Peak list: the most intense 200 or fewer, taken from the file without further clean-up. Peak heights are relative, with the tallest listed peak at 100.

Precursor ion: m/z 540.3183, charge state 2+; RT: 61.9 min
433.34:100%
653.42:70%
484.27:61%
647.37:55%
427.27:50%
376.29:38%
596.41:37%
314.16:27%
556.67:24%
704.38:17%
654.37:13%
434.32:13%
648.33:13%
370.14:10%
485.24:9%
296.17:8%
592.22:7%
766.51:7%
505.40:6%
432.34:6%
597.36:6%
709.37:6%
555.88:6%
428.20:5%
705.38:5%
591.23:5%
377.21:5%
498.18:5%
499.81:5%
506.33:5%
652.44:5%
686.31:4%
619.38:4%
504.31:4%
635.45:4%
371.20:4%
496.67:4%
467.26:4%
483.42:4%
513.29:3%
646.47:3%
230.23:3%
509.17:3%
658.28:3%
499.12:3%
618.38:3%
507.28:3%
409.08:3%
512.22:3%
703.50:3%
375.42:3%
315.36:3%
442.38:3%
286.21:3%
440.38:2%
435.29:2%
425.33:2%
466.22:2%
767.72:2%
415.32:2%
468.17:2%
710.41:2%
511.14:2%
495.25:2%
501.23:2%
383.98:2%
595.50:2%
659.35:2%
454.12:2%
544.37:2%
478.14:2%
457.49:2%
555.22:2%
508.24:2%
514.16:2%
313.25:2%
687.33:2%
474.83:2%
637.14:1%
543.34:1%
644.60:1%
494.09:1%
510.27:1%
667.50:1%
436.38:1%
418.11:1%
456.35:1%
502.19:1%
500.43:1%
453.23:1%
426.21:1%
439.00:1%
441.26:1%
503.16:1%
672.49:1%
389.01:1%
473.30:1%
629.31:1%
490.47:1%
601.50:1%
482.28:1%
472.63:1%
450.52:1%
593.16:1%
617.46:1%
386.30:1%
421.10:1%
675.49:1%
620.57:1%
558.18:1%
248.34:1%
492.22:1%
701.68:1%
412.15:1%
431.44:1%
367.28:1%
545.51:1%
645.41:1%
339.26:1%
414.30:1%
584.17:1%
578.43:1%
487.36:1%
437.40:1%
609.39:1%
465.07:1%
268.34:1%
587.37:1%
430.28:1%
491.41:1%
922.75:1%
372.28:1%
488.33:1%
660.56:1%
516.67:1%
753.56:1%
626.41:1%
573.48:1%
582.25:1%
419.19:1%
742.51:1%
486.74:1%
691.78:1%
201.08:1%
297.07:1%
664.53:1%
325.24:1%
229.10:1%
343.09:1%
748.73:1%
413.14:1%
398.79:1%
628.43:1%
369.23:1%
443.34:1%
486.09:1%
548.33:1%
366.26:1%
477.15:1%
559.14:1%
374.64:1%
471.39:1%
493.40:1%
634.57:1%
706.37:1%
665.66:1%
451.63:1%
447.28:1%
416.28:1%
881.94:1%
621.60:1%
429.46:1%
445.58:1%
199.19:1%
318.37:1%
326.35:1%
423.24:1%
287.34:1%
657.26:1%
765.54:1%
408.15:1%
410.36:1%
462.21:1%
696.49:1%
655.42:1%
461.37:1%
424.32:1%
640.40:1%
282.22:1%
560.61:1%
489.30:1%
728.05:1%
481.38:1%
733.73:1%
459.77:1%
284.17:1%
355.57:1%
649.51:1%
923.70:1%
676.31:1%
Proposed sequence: (+42.01)-ASLLGYGK(+229.16) (high)
Calculated mass: 1078.6226 Da | Explained intensity: 65% | Bonds covered: 5 of 7 | From protein: Vacuolar protein sorting-associated protein 26 (PCAL00307_LOCUS1466, A0A6S8R4Z0) | Protein positions: 2-9 | Protein's organism: Pelagomonas calceolata | Observed mass: 1078.622 Da | Order not shown by the fragments: A1-L3
Fragment matches:
286.21,a3+
296.17,b3-H2O+
314.16,b3+
376.29,y1+
377.21,y1+ 13C
415.32,y2-H2O+
416.28,y2-H2O+ 13C
427.27,b4+
428.20,b4+ 13C
433.34,y2+
434.32,y2+ 13C
466.22,b5-H2O+
484.27,b5+
485.24,b5+ 13C
596.41,y3+
597.36,y3+ 13C
619.38,a6+
647.37,b6+
648.33,b6+ 13C
653.42,y4+
654.37,y4+ 13C
686.31,b7-H2O+
687.33,b7-H2O+ 13C
704.38,b7+
705.38,b7+ 13C
766.51,y5+

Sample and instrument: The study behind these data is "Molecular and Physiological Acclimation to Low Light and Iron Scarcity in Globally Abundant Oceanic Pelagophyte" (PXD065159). Origin (species): Pelagomonas calceolata. Sample details: strain: CCMP1756; material: cells; medium: Aquil synthetic seawater; mixed conditions: iron replete, deplete and resupply at high and low light, day and night, plus pooled reference; fraction: 3. The digestion used trypsin. Instrument used: LTQ Orbitrap Velos. Fragmentation used: CID. Fragments were measured at unit resolution, so match them within 0.5 m/z.